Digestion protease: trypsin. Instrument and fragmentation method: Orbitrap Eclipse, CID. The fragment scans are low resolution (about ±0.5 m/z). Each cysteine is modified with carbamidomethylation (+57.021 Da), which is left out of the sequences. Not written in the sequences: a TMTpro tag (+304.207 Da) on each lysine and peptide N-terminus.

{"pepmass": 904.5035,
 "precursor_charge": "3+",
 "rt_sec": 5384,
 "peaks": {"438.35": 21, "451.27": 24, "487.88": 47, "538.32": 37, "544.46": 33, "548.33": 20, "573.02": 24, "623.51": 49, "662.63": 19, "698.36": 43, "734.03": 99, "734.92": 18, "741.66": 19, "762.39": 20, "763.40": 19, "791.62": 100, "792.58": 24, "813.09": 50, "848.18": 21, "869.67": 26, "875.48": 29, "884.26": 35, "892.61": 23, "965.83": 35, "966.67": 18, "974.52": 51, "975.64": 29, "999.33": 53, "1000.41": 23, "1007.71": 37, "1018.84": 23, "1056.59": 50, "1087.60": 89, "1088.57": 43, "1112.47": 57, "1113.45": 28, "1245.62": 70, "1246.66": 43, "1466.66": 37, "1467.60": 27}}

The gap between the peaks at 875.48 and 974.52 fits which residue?
Gap 99.04: valine (V), residue mass 99.07.

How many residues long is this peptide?
The peptide has 19 residues.

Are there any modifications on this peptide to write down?
The answer is no.

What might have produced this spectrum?
ISEQIVIGTPGTVLDWCSK (99%)

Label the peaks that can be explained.
451.27: y1
538.32: y2
698.36: y3
884.26: y4
999.33: y5
1112.47: y6
1466.66: y10
734.03: y10^2
813.09: y12^2
869.67: y13^2
762.39: b4
875.48: b5
438.35: b5^2
974.52: b6
487.88: b6^2
573.02: b8^2
1245.62: b9
623.51: b9^2
1007.71: b16^2
791.62: b13-18^2
848.18: b14-18^2
1087.60: b7 or b17^2
1000.41: y5 isotope
1113.45: y6 isotope
1246.66: b9 isotope
1467.60: y10 isotope

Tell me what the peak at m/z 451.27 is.
The m/z 451.27 peak is y1, meaning the last residue (K), charge 1+.